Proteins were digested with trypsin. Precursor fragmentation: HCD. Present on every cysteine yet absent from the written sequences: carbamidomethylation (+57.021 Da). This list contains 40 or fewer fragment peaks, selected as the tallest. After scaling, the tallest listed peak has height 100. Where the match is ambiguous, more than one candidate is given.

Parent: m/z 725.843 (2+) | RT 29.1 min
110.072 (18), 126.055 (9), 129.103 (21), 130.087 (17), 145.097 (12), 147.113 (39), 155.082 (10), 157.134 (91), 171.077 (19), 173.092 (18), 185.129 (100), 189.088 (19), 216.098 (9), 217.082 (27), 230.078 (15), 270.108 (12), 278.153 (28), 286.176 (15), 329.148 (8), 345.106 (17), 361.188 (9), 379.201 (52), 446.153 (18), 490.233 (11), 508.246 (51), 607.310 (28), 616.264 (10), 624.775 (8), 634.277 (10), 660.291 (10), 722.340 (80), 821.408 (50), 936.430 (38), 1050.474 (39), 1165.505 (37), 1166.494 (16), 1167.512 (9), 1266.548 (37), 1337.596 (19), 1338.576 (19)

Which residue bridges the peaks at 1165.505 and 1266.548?
The difference is 101.043, which corresponds to threonine (T), residue mass 101.048.

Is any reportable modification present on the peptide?
No, nothing to report.

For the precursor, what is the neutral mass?
Taking the proton mass 1.00728 off the m/z and then multiplying by 2 gives 1449.671 Da.

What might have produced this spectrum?
IATDNDVDVETMK (prob. 99%)

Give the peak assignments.
y1-H2O 129.103
y1-NH3 130.087
int. AT-CO 145.097
y1 147.113
int. AT-H2O 155.082
a2 157.134
int. AT 173.092
b2 185.129
int. TD-CO 189.088
int. TD 217.082
int. DN 230.078
y2 278.153
b3 286.176
int. NDV 329.148
int. DND 345.106
y3-H2O 361.188
y3 379.201
int. TDND 446.153
y4-H2O 490.233
y4 508.246
y5 607.310
y11-H2O^2 624.775
y12-H2O^2 660.291
y6 722.340
y7 821.408
y8 936.430
y9 1050.474
y10 1165.505
y11 1266.548
y12 1337.596

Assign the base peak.
That's b2 at m/z 185.129, in other words the first 2 residues (IA), charge 1+.

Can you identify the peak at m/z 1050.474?
The ion at m/z 1050.474 is y9, corresponding to the last 9 residues (NDVDVETMK), charge 1+.

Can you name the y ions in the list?
y1, y2, y3, y4, y5, y6, y7, y8, y9, y10, y11 and y12.